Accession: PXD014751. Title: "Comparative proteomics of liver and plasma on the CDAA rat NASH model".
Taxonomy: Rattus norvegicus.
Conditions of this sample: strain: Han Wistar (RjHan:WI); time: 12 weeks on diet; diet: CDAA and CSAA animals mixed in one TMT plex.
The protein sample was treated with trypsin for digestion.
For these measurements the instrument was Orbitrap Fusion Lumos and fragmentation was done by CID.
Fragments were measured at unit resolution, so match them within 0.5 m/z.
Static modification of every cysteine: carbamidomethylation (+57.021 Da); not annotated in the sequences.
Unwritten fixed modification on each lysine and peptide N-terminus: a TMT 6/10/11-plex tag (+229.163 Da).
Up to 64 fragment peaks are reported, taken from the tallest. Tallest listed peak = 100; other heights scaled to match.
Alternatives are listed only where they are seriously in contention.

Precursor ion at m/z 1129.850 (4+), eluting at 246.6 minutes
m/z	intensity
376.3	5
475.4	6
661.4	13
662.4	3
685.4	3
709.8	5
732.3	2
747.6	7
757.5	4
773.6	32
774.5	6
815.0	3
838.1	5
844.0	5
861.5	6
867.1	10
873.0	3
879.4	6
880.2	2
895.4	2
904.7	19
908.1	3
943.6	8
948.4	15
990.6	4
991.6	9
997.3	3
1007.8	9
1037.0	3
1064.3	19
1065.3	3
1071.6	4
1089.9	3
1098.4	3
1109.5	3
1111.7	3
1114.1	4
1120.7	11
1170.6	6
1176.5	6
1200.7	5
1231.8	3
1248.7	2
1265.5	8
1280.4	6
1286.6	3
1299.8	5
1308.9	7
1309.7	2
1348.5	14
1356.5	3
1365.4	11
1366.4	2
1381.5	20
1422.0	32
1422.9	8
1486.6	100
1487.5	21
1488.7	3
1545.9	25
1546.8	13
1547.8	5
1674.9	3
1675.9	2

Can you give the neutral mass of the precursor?
4515.371 Da, found by subtracting 1.00728 from the m/z and multiplying the difference by 4.

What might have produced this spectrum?
ELSLAGNELKDEGAQLLCESLLEPGCQLESLWVK
Certainty: confident, 99%

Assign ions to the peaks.
376.3 y1; 475.4 y2; 661.4 y3; 662.4 y3 13C; 773.6 y11(2+); 815.0 b11(2+); 838.1 y12(2+); 861.5 y5; 879.4 b12(2+); 908.1 b13(2+); 943.6 b14(2+); 990.6 y6; 1007.8 b15(2+); 1064.3 b16(2+); 1120.7 b17(2+); 1200.7 b18(2+); 1231.8 y8; 1265.5 b19(2+); 1308.9 b20(2+); 1365.4 b21(2+); 1422.0 b22(2+); 1486.6 b23(2+); 1545.9 y11; 1546.8 y11 13C; 1674.9 y12; 1675.9 y12 13C

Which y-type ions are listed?
y1, y2, y3, y5, y6, y8, y11 and y12.

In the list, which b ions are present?
b11, b12, b13, b14, b15, b16, b17, b18, b19, b20, b21, b22 and b23.

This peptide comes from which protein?
Ribonuclease inhibitor (Rnh1, P29315), residues 283 to 316.